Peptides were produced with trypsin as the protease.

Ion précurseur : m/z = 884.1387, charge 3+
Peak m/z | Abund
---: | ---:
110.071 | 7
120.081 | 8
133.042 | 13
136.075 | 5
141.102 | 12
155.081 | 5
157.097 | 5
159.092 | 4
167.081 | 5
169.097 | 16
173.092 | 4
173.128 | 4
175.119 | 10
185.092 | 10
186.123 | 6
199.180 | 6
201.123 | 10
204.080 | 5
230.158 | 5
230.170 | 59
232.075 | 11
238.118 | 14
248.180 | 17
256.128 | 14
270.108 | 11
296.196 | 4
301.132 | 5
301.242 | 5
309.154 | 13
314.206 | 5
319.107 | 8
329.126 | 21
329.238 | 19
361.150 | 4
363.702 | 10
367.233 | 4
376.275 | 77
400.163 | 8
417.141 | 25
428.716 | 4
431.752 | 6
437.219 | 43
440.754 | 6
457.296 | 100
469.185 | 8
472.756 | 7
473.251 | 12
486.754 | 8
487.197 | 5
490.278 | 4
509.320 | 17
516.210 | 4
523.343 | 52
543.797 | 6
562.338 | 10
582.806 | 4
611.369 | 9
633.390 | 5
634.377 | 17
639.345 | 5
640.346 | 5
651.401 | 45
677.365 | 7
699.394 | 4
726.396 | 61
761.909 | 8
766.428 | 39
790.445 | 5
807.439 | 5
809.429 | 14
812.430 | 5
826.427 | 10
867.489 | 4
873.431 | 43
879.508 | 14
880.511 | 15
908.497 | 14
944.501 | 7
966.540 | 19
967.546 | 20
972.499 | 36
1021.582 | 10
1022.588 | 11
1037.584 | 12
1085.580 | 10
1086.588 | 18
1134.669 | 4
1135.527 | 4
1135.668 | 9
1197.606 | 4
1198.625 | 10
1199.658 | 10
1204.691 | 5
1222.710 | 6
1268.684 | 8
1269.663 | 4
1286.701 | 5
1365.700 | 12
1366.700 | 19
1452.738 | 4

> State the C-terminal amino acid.
The residue is lysine (K).

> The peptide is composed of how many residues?
20 residues.

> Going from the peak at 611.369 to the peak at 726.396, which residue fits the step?
The residue mass of aspartate (D) is 115.027, which matches the gap of 115.027.

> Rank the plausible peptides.
(tmt)-VQPGDM(ox)VLLSPAC(cam)ASLDQFK(tmt)
P(correct): 99%
Other possibilities: nothing close

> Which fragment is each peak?
* 376.275 = y(1)
* 523.343 = y(2)
* 651.401 = y(3)
* 766.428 = y(4)
* 879.508 = y(5)
* 966.540 = y(6)
* 1037.584 = y(7)
* 1197.606 = y(8)
* 1365.700 = y(10)
* 1452.738 = y(11)
* 329.238 = b(1)
* 457.296 = b(2)
* 611.369 = b(4)
* 726.396 = b(5)
* 873.431 = b(6)
* 972.499 = b(7)
* 1085.580 = b(8)
* 633.390 = y(3)-H2O
* 634.377 = y(3)-NH3
* 809.429 = b(6)-CH4SO
* 908.497 = b(7)-CH4SO
* 1021.582 = b(8)-CH4SO
* 1134.669 = b(9)-CH4SO
* 301.242 = a(1)
* 944.501 = a(7)
* 141.102 = internal-PA-CO
* 155.081 = internal-PG
* 157.097 = internal-SP-CO
* 167.081 = internal-SP-H2O
* 169.097 = internal-PA
* 173.128 = internal-LS-CO
* 185.092 = internal-SP
* 201.123 = internal-LS
* 204.080 = internal-AC(cam)-CO
* 232.075 = internal-AC(cam)
* 238.118 = internal-SPA-H2O
* 256.128 = internal-SPA
* 270.108 = internal-PGD
* 296.196 = internal-LLS-H2O
* 314.206 = internal-LLS
* 319.107 = internal-C(cam)AS
* 329.126 = internal-PAC(cam)
* 400.163 = internal-PAC(cam)A
* 417.141 = internal-PGDM(ox)
* 487.197 = internal-PAC(cam)AS
* 516.210 = internal-PGDM(ox)V
* 120.081 = imm(F)
* 133.042 = imm(C(cam))
* 230.170 = cleaved tag
* 880.511 = y(5) 13C
* 967.546 = y(6) 13C
* 1022.588 = b(8)-CH4SO 13C
* 1366.700 = y(10) 13C

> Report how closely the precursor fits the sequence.
The m/z should be 884.1377 in theory, so the error is +1.2 ppm.

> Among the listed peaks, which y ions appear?
y1, y2, y3, y4, y5, y6, y7, y8, y10 and y11.

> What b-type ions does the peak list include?
b1, b2, b4, b5, b6, b7 and b8.

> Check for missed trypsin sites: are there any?
None present.